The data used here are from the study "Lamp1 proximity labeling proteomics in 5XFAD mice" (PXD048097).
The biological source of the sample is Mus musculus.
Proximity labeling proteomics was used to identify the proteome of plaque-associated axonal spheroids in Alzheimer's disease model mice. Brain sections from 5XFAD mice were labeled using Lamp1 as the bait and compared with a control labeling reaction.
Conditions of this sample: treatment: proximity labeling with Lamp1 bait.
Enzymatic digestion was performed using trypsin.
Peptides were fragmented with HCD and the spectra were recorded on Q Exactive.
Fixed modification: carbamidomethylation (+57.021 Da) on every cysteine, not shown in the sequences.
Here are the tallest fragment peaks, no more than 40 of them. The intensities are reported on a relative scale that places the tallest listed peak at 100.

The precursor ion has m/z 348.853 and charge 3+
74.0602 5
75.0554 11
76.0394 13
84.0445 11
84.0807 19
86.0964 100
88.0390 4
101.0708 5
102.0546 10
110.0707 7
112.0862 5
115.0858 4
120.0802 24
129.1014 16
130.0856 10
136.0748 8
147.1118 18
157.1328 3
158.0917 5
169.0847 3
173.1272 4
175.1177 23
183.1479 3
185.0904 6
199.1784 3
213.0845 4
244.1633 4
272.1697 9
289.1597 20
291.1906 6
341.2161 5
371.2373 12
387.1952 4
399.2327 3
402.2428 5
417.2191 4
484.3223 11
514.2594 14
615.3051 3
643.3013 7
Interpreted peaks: 175.1177 y1 | 289.1597 y3 | 402.2428 y4 | 399.2327 b3 | 514.2594 b4 | 643.3013 b5 | 158.0917 y1-17 | 371.2373 a3 | 615.3051 a5 | 84.0445 E-18 immonium | 86.0964 L/I immonium | 88.0390 D immonium | 102.0546 E immonium | 112.0862 R-17 immonium
Ranking:
  RLEDELGGR - 99%
Calculated mass: 1043.5360 Da; Share of listed intensity explained: 51%; Backbone bonds with an ion: 5 of 8; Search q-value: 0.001; Source protein: Vacuolar protein sorting-associated protein 16 homolog (Vps16, Q920Q4); Residues: 682-690; Observed mass: 1043.537 Da